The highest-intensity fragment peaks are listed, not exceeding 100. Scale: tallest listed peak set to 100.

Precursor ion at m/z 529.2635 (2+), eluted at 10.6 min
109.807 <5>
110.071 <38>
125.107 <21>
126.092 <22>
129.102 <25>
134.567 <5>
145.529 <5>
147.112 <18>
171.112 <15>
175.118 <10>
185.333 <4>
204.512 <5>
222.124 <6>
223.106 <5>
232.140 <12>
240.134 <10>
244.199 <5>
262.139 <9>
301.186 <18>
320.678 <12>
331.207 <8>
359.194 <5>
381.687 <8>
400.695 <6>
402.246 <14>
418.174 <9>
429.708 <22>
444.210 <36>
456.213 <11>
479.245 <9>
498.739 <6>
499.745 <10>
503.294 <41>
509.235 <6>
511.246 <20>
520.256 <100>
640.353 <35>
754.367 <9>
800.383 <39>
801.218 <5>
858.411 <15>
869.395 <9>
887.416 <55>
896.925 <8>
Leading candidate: [Acetyl]-KSC[Carbamidomethyl]HTAVGR
Reliability: almost certain, 99%
Close rivals: none
Modifications: acetylation on the N-terminus and carbamidomethylation on C3
Backbone bonds with an ion: 8 of 8
Protein's organism: Homo sapiens
Precursor neutral mass: 1056.512 Da
Stretches of unproven order: none
Peak annotations:
- 175.118: y1
- 232.140: y2
- 331.207: y3
- 402.246: y4
- 503.294: y5
- 640.353: y6
- 320.678: y6²⁺
- 800.383: y7
- 400.695: y7²⁺
- 887.416: y8
- 444.210: y8²⁺
- 171.112: b1
- 418.174: b3
- 869.395: y8-H2O
- 240.134: b2-H2O
- 520.256: parent-H2O²⁺
- 110.071: Imm-H

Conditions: The sample was prepared from Homo sapiens. The sample was digested using trypsin. The data were collected using HCD fragmentation.